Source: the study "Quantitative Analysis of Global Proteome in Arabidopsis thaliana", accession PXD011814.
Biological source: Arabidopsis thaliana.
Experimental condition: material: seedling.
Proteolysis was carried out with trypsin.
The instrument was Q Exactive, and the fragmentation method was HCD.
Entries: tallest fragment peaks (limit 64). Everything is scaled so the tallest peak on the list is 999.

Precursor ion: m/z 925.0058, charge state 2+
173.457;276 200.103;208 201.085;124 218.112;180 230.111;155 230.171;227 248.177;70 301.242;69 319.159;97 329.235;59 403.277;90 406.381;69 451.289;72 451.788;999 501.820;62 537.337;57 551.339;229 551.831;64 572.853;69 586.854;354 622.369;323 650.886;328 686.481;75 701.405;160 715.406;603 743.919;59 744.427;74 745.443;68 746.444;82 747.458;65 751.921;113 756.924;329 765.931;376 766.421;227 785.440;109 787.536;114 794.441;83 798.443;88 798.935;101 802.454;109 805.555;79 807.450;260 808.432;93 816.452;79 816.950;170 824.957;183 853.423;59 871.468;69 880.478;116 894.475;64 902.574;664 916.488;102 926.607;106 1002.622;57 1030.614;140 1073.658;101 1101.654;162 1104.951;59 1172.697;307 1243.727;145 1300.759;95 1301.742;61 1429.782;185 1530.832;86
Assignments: 218.112 [y2 +QA], 319.159 [y3 +T], 329.235 [b1 +(tmt)-V], 686.481 [b2 +K(tmt)], 787.536 [b3 +T], 902.574 [b4 +N(deam)], 1030.614 [b6 +GA], 1101.654 [b7 +A], 551.339 [b7++], 1172.697 [b8 +A], 586.854 [b8++], 1243.727 [b9 +A], 622.369 [b9++], 1300.759 [b10 +G], 650.886 [b10++], 1429.782 [b11 +E], 715.406 [b11++], 1530.832 [b12 +T], 765.931 [b12++], 816.452 [b13++ +T], 880.478 [b14++ +Q], 200.103 [y2-H2O], 201.085 [y2-NH3], 756.924 [b12-H2O++], 807.450 [b13-H2O++], 871.468 [b14-H2O++], 301.242 [a1], 1002.622 [a6], 1073.658 [a7], 916.488 [prec-NH3++], 230.111 [internal TQ], 230.171 [cleaved tag]
Likeliest peptide: (tmt)-VK(tmt)TN(deam)GAAAAGETTQA
Certainty: near certain, 99%
Calculated mass: 1847.9995 Da
Error: -1.3 ppm
Bond coverage: 13 of 14
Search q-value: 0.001
Precursor neutral mass: 1847.997 Da
Residues whose order the peaks leave open: G5-A6